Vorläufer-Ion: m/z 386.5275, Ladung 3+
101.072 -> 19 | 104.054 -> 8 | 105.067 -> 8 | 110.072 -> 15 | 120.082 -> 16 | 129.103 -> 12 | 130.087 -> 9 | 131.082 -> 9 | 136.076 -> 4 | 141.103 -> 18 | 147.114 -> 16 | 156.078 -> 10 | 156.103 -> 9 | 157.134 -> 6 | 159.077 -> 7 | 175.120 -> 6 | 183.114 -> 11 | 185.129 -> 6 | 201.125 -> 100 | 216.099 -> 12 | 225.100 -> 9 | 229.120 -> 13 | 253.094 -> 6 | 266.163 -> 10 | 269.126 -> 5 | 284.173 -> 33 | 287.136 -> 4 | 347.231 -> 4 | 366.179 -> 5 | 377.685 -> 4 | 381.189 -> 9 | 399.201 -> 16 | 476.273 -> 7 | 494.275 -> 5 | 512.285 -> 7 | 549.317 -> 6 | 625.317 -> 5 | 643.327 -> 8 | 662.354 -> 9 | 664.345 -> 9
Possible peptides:
1. DLASQMLN(deam)HK (99%)
Elemental formula: C48H80N14O17S
Theoretical neutral mass: 1156.5547 Da
Mass error: +5.2 ppm
Cleavages seen: 6 of 9
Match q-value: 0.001
Neutral mass: 1156.561 Da
Residues the ladder does not order: D1-L2, A3-Q5
Peak annotations: 147.11 y1 | 284.17 y2 | 399.20 y3 | 512.29 y4 | 643.33 y5 | 229.12 b2 | 129.10 y1-18 | 130.09 y1-17 | 266.16 y2-18 | 381.19 y3-18 | 494.28 y4-18 | 377.69 y6-17^2+ | 201.13 a2 | 131.08 internal AS-28 | 157.13 internal LA-28 | 159.08 internal AS | 185.13 internal LA | 216.10 internal SQ | 225.10 internal N(deam)H-28 | 253.09 internal N(deam)H | 269.13 internal ASQ-18 | 287.14 internal ASQ | 366.18 internal LN(deam)H | 101.07 imm Q | 104.05 imm M | 110.07 imm H

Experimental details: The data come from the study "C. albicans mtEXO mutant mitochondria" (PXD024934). Organism of origin: Candida albicans. Sample details: material: isolated mitochondria; extract: FASP trypsin digest. The protease here was trypsin. Instrument and fragmentation method: LTQ Orbitrap Elite, HCD.